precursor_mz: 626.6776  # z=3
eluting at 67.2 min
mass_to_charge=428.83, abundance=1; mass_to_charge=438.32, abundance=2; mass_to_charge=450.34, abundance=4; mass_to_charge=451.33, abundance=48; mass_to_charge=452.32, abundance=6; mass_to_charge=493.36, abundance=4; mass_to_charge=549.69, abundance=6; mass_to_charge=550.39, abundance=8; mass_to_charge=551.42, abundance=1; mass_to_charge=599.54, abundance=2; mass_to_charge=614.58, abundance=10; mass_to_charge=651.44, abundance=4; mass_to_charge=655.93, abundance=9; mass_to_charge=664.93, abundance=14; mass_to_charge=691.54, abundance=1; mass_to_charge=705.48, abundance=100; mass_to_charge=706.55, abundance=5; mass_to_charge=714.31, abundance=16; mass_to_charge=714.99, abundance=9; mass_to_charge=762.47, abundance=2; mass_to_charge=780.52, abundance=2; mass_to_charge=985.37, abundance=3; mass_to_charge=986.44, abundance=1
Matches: {"[TMTpro]-FDAM[Oxidation]AELETVK[TMTpro]": 0.99}
Modifications: a TMTpro tag on the N-terminus, oxidation on M4 and a TMTpro tag on K11; Intensity explained: 91%; From protein: Retinol-binding protein 3 (RBP3, P10745); Residues: 748-758; Organism: Homo sapiens; Order taken from the database: D2-E6
Fragment ions: 705.48: b(10)-H2O^2, 451.33: y(1), 714.31: b(10)^2 or y(10)^2, 664.93: b(9)^2, 614.58: b(8)^2, 655.93: b(9)-H2O^2, 550.39: y(2), 452.32: b(1), 549.69: b(7)^2, 493.36: b(6)^2, 651.44: y(3), 985.37: b(6), 762.47: y(4)-H2O, 780.52: y(4), 551.42: y(2)+i, 986.44: b(6)+i

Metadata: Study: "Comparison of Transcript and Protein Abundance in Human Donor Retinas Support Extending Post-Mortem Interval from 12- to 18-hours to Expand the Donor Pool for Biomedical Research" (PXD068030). Taxon: Homo sapiens. Protease used: trypsin. For these measurements the instrument was Orbitrap Eclipse and fragmentation was done by CID. Fragment masses are of low resolution, good to about 0.5 m/z.